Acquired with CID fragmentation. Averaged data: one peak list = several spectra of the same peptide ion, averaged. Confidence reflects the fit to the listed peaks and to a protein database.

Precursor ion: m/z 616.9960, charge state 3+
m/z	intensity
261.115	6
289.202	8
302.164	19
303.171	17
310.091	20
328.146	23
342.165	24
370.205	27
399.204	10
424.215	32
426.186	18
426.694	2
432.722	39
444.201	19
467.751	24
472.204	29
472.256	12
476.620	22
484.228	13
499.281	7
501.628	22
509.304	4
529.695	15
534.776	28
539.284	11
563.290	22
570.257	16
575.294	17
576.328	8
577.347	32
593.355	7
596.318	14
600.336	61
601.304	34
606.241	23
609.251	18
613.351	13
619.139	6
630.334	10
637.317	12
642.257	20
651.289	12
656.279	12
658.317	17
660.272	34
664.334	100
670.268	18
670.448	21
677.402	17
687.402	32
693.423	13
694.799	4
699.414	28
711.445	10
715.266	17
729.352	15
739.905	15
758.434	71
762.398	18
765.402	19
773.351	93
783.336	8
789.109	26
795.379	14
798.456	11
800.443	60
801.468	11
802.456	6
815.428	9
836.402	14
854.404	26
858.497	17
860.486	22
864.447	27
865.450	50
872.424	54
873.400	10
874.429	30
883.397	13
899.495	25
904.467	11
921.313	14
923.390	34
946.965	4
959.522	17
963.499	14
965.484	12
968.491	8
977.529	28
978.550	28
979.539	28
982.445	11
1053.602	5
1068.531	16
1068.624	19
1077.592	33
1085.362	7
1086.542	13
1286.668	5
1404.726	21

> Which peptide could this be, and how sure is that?
1. N(+0.98)GVTATDLVLTVTQM(+15.99)LR	99%

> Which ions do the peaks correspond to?
563.29 -> y4, 664.33 -> y5, 864.45 -> y7, 432.72 -> y7^2, 977.53 -> y8, 444.20 -> b5, 660.27 -> b7, 773.35 -> b8, 872.42 -> b9, 1086.54 -> b11, 1286.67 -> b13, 600.34 -> y5-64, 800.44 -> y7-64, 424.22 -> y7-17^2, 959.52 -> y8-18, 426.19 -> b5-18, 642.26 -> b7-18, 854.40 -> b9-18, 968.49 -> b10-17, 1068.53 -> b11-18, 302.16 -> TVT internal

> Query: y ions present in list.
y4, y5, y7 and y8.

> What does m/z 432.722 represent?
m/z 432.722: y7^2, the last 7 residues (TVTQMLR), charge 2+.

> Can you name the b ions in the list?
b5, b7, b8, b9, b11 and b13.